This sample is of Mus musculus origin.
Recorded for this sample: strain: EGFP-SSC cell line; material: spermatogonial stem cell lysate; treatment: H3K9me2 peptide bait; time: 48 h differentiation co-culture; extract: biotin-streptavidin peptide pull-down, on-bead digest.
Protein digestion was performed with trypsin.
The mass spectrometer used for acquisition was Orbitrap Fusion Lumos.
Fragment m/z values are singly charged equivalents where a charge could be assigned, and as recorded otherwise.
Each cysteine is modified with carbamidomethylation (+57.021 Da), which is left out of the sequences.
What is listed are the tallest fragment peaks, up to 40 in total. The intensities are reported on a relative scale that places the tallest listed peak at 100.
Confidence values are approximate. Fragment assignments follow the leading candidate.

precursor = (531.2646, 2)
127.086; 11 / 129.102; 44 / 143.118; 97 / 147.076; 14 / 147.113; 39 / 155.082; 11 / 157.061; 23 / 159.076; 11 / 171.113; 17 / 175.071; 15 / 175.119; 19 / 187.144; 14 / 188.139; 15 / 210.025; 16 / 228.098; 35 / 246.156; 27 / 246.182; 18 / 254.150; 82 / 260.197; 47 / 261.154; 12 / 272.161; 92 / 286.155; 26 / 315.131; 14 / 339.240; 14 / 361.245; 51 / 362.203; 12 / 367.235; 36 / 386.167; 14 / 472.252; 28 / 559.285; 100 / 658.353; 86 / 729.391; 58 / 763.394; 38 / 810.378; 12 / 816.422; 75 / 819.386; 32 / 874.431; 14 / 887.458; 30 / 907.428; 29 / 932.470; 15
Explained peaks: 175.119 is y1; 246.156 is y2; 472.252 is y4; 559.285 is y5; 658.353 is y6; 729.391 is y7; 816.422 is y8; 887.458 is y9; 175.071 is b2; 157.061 is b2-H2O; 228.098 is b3-H2O; 315.131 is b4-H2O; 386.167 is b5-H2O; 147.076 is a2; 143.118 is AV-CO internal; 159.076 is SA internal; 171.113 is AV internal
Top candidate: SSASAVSPEAR
Confidence in the match: secure
Mass error: -0.2 ppm
Cleavages seen: 8 of 10
Source protein: EZH inhibitory protein (Ezhip, B1B0V2)
Protein's organism: Mus musculus